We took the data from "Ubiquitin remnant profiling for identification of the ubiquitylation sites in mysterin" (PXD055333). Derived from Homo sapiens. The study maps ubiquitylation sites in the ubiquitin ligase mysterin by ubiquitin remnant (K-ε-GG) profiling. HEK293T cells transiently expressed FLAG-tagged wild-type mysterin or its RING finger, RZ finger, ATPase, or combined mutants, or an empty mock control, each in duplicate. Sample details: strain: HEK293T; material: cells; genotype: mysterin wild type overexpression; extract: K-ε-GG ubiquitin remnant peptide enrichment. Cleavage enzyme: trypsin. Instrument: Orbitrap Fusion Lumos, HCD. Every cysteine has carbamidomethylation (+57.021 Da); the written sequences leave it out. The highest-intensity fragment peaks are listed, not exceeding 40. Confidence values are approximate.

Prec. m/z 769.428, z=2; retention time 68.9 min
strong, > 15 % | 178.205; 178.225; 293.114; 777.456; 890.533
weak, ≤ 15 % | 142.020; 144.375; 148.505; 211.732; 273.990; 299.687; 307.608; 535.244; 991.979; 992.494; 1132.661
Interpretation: EYIEIITSSIK(+114.04)K
Match confidence: moderate, 80%
Competing matches: EYIEIITSSIKK(+114.04) [very low, 5%]
Too few site-determining ions to place the modification firmly.
From protein: Protein BRICK1 (BRK1, Q8WUW1)
Protein positions: 20-31
Taxon: Homo sapiens
Identified fragments for the leading candidate: {"b2": 293.11, "b4": 535.24, "y6": 777.46, "y7": 890.53, "y9": 1132.66}